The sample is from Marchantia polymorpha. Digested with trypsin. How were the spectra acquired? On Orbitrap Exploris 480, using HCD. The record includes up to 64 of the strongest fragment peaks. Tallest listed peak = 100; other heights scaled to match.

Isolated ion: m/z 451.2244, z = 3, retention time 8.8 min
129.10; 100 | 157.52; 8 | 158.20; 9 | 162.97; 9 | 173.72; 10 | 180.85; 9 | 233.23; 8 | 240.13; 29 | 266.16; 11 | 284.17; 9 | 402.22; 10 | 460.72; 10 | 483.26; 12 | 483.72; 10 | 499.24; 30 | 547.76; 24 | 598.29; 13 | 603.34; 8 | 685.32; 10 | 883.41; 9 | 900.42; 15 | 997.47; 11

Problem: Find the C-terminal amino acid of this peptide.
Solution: K, that is, lysine.

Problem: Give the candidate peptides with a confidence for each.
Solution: EKPPGGTSDQAHK 99%

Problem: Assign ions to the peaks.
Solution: 284.17 is y2, 483.26 is y4, 598.29 is y5, 685.32 is y6, 900.42 is y9, 547.76 is y11^2, 997.47 is b10, 499.24 is b10^2, 129.10 is y1-H2O, 266.16 is y2-H2O, 883.41 is y9-NH3, 240.13 is b2-H2O

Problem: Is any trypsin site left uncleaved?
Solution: No site was missed.

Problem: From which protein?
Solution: S1 motif domain-containing protein (AXG93_4448s1170, A0A176VE59), residues 1869 to 1881.

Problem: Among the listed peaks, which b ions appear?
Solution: b10.